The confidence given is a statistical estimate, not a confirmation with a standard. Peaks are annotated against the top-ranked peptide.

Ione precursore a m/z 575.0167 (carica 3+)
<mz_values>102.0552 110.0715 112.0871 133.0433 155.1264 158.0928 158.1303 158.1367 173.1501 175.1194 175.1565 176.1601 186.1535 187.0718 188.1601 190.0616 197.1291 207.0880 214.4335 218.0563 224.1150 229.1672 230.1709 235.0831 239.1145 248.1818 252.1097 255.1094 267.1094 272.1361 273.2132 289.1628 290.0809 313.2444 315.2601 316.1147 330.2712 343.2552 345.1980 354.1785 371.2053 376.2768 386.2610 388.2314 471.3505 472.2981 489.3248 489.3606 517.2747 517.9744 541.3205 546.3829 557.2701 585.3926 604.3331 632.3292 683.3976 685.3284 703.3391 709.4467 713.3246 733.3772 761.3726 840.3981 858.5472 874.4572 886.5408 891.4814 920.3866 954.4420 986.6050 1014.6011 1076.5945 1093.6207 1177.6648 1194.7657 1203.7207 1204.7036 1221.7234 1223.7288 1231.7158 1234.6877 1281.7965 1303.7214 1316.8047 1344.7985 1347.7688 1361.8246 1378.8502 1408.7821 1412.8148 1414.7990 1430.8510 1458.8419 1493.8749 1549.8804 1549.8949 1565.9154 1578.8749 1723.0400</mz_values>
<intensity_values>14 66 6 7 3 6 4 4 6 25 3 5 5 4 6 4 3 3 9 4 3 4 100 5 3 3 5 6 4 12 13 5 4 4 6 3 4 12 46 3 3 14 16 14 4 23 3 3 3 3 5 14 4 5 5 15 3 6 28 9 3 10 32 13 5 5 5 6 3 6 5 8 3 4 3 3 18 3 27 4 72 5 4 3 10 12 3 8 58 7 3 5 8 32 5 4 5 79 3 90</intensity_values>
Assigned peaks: {"y1 +K[TMT6plex]": 376.2768, "y2 +L": 489.3606, "y3 +G": 546.3829, "y4 +Y": 709.4467, "y6 +K[TMT6plex]Q": 1194.7657, "y7 +S": 1281.7965, "y8 +P": 1378.8502, "b1 +[TMT6plex]-D": 345.1980, "b4 +PSK[TMT6plex]": 886.5408, "b5 +Q": 1014.6011, "b6 +Y": 1177.6648, "b7 +G": 1234.6877, "b8 +L": 1347.7688, "y2-H2O": 471.3505, "y8-NH3": 1361.8246, "a4": 858.5472, "a5": 986.6050, "prec": 1723.0400, "tag ion": 230.1709}
Peptide candidates:
1. [TMT6plex]-DPSK[TMT6plex]QYGLK[TMT6plex] [0.99]
Calculated monoisotopic mass: 1722.0285 Da
Cleavages seen: 8 of 8
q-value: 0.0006
Protein match: Proliferation-associated protein 2G4 (PA2G4, Q9UQ80)
Location: 250-258
Protein's organism: Homo sapiens
Stretches of unproven order: none

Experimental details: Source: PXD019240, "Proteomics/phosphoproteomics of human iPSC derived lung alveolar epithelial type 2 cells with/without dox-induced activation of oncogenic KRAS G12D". Material from Homo sapiens was analysed. Sample conditions: strain: iPSC line with NKX2-1 GFP and SFTPC tdTomato reporters; material: iPSC-derived alveolar epithelial type 2 cells; genotype: doxycycline-inducible KRAS G12D in AAVS1; extract: whole proteome; tmt mix: doxycycline vs vehicle. Protease: trypsin. Mass spectrometer used: Q Exactive HF-X. Note that fragments of known charge are reported as if singly charged.